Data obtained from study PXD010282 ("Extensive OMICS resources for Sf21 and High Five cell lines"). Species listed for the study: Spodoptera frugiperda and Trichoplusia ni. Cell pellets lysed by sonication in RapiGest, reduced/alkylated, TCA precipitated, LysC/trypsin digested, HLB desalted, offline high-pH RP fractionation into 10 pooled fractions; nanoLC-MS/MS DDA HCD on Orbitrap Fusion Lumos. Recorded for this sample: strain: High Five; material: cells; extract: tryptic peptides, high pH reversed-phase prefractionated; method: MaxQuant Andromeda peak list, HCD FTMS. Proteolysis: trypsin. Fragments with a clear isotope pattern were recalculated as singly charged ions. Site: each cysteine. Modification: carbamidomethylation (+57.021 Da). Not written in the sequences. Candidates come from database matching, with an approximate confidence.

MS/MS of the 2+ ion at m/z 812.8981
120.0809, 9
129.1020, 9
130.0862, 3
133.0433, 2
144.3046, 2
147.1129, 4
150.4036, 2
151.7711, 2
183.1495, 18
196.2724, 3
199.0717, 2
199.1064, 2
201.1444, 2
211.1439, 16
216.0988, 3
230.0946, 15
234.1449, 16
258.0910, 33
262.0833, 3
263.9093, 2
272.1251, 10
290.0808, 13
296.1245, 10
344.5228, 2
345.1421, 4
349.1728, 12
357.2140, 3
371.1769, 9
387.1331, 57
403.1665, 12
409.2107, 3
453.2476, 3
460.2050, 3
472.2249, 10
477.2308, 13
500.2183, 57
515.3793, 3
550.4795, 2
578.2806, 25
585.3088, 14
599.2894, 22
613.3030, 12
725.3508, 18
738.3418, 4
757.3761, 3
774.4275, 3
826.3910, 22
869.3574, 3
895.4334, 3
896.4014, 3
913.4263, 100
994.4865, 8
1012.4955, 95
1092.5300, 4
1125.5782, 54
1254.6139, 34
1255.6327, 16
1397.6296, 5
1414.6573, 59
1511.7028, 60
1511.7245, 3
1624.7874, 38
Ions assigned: 147.1129 y1, 234.1449 y2, 349.1728 y3, 477.2308 y4, 578.2806 y5, 725.3508 y6, 826.3910 y7, 913.4263 y8, 1012.4955 y9, 1125.5782 y10, 1254.6139 y11, 1414.6573 y12, 1511.7028 y13, 211.1439 b2, 371.1769 b3, 500.2183 b4, 613.3030 b5, 129.1020 y1-H2O, 130.0862 y1-NH3, 460.2050 y4-NH3, 896.4014 y8-NH3, 994.4865 y9-H2O, 1397.6296 y12-NH3, 183.1495 a2, 472.2249 a4, 585.3088 a5, 1624.7874 prec, 230.0946 internal PC-CO, 258.0910 internal PC, 262.0833 internal CE-CO, 290.0808 internal CE, 345.1421 internal TQD, 387.1331 internal PCE, 403.1665 internal CEI, 599.2894 internal PCEIV, 120.0809 immonium F, 133.0433 immonium C(cam)
Suggested sequence: IPCEIVSTFTQDSK (very strong, 99%)
PTMs: only the fixed ones
Chemical formula: C70H113N17O25S
Error: +0.1 ppm
Share of listed intensity explained: 90%
Cleavages seen: 13 of 13
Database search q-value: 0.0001
Neutral mass: 1623.782 Da
Order not shown by the fragments: none